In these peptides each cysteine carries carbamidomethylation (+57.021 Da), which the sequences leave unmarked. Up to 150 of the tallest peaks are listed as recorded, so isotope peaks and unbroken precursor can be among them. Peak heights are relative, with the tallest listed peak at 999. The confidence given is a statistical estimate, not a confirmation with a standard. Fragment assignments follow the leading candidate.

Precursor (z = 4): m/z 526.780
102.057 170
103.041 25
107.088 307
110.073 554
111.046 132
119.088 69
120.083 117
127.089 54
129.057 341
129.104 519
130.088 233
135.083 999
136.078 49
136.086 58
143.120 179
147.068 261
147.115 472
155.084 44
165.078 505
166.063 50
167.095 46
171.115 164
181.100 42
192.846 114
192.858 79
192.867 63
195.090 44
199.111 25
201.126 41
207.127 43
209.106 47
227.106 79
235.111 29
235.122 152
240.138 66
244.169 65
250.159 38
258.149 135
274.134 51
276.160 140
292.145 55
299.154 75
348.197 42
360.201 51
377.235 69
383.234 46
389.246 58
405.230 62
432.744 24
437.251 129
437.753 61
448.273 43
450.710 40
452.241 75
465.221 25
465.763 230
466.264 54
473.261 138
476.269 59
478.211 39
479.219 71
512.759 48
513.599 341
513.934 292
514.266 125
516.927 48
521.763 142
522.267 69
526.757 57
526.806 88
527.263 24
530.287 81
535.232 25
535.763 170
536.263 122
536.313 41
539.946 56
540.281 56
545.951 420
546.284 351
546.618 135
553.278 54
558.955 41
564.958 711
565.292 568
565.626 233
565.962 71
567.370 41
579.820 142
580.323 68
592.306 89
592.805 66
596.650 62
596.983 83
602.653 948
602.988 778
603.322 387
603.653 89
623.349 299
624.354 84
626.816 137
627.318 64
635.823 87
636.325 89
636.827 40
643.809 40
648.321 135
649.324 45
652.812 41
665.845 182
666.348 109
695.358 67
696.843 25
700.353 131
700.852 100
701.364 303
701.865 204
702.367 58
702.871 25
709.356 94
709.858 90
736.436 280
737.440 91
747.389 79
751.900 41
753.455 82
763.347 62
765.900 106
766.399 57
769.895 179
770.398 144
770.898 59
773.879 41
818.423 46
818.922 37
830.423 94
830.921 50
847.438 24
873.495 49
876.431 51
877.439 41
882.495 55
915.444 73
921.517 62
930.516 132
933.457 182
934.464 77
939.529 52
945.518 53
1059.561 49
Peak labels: 147.115: y1 +K; 276.160: y2 +E; 389.246: y3 +L; 536.313: y4 +F; 623.349: y5 +S; 736.436: y6 +L; 873.495: y7 +H; 437.251: y7++; 930.516: y8 +G; 465.763: y8++; 1059.561: y9 +E; 530.287: y9++; 579.820: y10++ +V; 665.845: y12++ +GD; 701.364: y13++ +A; 769.895: y14++ +H; 513.599: y14+++; 818.423: y15++ +P; 545.951: y15+++; 564.958: y16+++ +G; 602.653: y17+++ +L; 452.241: y17++++; 129.104: y1-H2O; 130.088: y1-NH3; 258.149: y2-H2O; 127.089: int. GP-CO; 143.120: int. LG-CO; 155.084: int. GP; 167.095: int. GH-CO; 171.115: int. LG; 195.090: int. GH; 201.126: int. LS; 207.127: int. PH-CO; 209.106: int. HA; 235.111: int. SF; 235.122: int. PH; 292.145: int. GPH; 348.197: int. LSF; 405.230: int. LGPH; 478.211: int. PHAGD; 102.057: Imm-E; 110.073: Imm-H; 120.083: Imm-F; 437.753: y7++ isotope; 466.264: y8++ isotope; 513.934: y14+++ isotope; 514.266: y14+++ 2nd isotope; 546.284: y15+++ isotope; 546.618: y15+++ 2nd isotope; 565.292: y16+++ isotope; 565.626: y16+++ 2nd isotope; 565.962: y16+++ 3rd isotope; 580.323: y10++ isotope; 602.988: y17+++ isotope; 603.322: y17+++ 2nd isotope; 603.653: y17+++ 3rd isotope; 624.354: y5 isotope; 666.348: y12++ isotope; 701.865: y13++ isotope; 702.367: y13++ 2nd isotope; 702.871: y13++ 3rd isotope; 737.440: y6 isotope; 770.398: y14++ isotope; 770.898: y14++ 2nd isotope; 818.922: y15++ isotope
Candidate sequences:
* [Acetyl]-QKLGPHAGDVEGHLSFLEK, probability 0.99
Mods: acetylation on the N-terminus | Chemical formula: C94H146N26O29 | Calculated monoisotopic mass: 2103.0749 Da | Bonds covered: 16 of 18 | Order not shown by the fragments: Q1-K2, G8-D9

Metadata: Sample species: Homo sapiens. Recorded for this sample: material: blood plasma; clinical group: obesity; extract: undepleted plasma digest. The digesting enzyme was trypsin. Peptides were fragmented with HCD.